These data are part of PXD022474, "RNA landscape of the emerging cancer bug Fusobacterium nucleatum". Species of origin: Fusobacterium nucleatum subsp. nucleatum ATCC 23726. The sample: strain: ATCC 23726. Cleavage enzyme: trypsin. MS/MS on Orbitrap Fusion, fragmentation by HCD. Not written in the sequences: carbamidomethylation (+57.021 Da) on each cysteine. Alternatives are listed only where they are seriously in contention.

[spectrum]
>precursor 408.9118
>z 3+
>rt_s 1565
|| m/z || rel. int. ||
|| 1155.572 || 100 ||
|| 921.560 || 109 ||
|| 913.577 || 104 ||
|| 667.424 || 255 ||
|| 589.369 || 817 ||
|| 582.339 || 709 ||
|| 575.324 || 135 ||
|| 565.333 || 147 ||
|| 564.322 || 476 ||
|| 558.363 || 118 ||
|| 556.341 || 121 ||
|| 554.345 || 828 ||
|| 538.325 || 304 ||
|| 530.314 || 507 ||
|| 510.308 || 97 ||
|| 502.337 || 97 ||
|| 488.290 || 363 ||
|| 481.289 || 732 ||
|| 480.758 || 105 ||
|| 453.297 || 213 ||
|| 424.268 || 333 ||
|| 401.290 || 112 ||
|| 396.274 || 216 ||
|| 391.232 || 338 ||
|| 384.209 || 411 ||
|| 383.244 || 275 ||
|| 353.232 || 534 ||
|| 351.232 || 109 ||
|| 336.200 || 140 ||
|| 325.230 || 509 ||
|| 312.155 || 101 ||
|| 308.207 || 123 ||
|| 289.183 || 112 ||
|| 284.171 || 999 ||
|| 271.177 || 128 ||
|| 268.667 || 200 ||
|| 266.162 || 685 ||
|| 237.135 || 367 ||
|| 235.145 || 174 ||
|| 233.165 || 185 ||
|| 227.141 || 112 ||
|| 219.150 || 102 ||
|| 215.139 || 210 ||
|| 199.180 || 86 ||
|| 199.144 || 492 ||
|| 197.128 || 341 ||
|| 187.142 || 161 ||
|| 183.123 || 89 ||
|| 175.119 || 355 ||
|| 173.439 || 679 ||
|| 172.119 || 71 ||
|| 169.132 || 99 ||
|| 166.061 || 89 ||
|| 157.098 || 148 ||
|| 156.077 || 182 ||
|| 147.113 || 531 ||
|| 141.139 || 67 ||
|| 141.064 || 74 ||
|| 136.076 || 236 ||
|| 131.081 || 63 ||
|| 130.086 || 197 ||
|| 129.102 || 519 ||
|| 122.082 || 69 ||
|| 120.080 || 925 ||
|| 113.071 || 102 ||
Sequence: [+26.0157]-RGIAGTIFVHK
ID confidence: 80%
Other possibilities: anything else, probability 20%
Neutral mass: 1223.714 Da
Ion assignments: immonium F 120.08, y1-H2O 129.10, y1-NH3 130.09, y1 147.11, b1 183.12, y2-H2O 266.16, y2 284.17, a3 325.23, b3-NH3 336.20, b3 353.23, y3 383.24, a4 396.27, b4 424.27, a5 453.30, b5 481.29, y4 530.31, a6 554.35, b6-H2O 564.32, b6 582.34